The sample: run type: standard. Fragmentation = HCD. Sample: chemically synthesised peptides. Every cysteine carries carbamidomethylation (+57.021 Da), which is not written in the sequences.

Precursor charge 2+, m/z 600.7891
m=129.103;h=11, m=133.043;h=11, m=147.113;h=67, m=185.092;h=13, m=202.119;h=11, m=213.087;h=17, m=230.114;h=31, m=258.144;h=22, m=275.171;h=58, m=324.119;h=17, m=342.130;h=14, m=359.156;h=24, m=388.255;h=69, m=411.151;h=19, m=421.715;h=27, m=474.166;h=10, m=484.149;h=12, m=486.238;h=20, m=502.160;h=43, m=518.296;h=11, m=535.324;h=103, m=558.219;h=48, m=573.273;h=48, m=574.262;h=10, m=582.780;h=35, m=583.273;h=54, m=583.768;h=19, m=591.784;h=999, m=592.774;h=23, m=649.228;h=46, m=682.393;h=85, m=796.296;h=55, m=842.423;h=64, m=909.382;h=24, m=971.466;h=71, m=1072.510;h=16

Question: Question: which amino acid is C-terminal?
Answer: Lysine (K).

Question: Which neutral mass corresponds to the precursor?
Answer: 1199.564 Da, the result of (m/z minus 1.00728) times 2.

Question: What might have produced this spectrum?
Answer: {"QTECFFLQK": "secure"}

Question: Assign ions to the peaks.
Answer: y1-H2O = 129.103, Imm-C(cam) = 133.043, y1 = 147.113, a2 = 202.119, b2-NH3 = 213.087, b2 = 230.114, y2-NH3 = 258.144, y2 = 275.171, b3-NH3 = 342.130, b3 = 359.156, y3 = 388.255, y6++ = 421.715, y7++ = 486.238, b4-NH3 = 502.160, y4-NH3 = 518.296, y4 = 535.324, prec-H2O++ = 591.784, b5-NH3 = 649.228, y5 = 682.393, b6-NH3 = 796.296, y6 = 842.423, b7-NH3 = 909.382, y7 = 971.466, y8 = 1072.510

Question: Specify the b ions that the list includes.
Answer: b2 and b3.

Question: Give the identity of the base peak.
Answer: The ion at m/z 591.784 is prec-H2O++, corresponding to the whole peptide after loss of water.